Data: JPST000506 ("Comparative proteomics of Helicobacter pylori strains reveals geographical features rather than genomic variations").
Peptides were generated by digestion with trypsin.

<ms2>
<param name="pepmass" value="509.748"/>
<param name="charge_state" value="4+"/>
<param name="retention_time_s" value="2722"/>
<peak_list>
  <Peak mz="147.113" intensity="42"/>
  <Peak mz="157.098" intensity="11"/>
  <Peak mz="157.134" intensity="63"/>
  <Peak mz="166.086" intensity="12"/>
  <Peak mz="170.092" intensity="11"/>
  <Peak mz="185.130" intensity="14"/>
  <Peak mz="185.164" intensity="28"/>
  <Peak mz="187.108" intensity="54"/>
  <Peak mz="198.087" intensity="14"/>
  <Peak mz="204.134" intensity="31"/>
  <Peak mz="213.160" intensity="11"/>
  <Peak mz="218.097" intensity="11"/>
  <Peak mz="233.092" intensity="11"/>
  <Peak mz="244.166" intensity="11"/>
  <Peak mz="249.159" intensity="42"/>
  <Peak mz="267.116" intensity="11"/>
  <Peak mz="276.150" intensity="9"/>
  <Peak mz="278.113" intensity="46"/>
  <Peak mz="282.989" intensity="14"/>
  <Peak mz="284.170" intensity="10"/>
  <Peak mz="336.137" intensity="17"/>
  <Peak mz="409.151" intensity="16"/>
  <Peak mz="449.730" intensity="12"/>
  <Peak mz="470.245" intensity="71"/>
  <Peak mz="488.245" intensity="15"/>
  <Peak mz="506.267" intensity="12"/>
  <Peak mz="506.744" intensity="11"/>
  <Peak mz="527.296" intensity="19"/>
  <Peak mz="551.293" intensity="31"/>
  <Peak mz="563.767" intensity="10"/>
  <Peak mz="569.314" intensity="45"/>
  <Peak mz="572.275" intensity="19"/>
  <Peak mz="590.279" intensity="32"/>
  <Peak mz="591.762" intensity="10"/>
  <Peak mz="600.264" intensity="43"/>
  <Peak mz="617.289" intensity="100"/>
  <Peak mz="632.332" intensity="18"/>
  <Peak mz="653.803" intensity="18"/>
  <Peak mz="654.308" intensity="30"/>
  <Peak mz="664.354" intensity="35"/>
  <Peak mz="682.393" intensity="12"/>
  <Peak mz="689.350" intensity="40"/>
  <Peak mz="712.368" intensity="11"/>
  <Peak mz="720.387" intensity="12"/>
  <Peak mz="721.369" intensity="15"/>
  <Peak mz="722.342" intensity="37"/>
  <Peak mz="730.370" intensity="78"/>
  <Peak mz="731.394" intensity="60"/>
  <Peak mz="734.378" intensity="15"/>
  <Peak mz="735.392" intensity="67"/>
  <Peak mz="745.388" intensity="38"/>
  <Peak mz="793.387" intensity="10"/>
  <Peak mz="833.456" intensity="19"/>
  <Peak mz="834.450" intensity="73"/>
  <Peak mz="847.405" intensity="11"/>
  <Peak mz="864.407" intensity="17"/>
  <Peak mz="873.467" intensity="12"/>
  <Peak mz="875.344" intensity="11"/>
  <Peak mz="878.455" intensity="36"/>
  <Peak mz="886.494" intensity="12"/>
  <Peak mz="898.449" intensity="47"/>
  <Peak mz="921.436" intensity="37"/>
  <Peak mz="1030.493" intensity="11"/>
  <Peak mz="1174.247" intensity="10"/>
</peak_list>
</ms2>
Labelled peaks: 147.113 y1, 284.170 y2, 527.296 y5, 664.354 y6, 735.392 y7, 898.449 y8, 449.730 y8 2+, 572.275 y10 2+, 653.803 y11 2+, 488.245 b5, 617.289 b6, 730.370 b7, 506.744 y9-NH3 2+, 563.767 y10-NH3 2+, 470.245 b5-H2O, 600.264 b6-NH3, 712.368 b7-H2O, 409.151 int YNM
Best hit: KTSNGEIYNMYAHTAAHK
Probability correct: 99%
PTMs: none
Matched intensity: 36%
Protein match: Endolytic peptidoglycan transglycosylase RlpA (rlpA, O26091)
Location: 131-148
Stretches of unproven order: K1-G5, N9-M10, T14-A16